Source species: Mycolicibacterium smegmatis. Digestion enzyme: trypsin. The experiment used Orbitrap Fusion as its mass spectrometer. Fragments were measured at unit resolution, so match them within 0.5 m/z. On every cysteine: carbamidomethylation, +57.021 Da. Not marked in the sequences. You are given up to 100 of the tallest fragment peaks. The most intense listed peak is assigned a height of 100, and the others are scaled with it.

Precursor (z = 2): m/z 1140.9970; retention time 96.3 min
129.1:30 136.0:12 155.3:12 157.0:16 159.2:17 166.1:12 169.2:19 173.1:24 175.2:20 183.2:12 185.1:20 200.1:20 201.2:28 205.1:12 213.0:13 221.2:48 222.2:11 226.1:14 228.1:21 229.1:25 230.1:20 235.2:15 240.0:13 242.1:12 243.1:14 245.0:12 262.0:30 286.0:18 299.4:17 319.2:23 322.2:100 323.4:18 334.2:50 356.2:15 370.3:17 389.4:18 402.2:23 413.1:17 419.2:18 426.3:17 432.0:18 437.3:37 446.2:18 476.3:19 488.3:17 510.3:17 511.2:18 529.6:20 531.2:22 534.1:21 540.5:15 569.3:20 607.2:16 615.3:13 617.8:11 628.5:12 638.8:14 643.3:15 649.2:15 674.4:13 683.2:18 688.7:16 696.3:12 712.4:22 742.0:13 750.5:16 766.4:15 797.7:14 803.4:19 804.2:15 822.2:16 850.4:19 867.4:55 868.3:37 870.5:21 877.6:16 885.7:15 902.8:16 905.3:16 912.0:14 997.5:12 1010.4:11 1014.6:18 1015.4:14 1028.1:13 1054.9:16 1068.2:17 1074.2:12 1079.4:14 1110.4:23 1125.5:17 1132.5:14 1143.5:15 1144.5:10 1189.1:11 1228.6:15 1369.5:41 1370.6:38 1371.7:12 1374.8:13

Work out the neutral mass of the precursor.
In daltons, 2279.979, from (m/z − 1.00728) × 2.

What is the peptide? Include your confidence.
YGLIGFNM(+15.99)PEEFGGGGSDDFR
P(correct): 99%

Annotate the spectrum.
ion	m/z
y1	175.2
b2	221.2
y2	322.2
b3	334.2
y3-H2O or a4	419.2
y3	437.3
a5	476.3
y6	696.3
y9-NH3	850.4
y9	867.4
y9 13C	868.3
y10-NH3	997.5
y10	1014.6
y10 13C	1015.4
y11-H2O	1125.5
y11	1143.5
y11 13C	1144.5
y13	1369.5
y13 13C	1370.6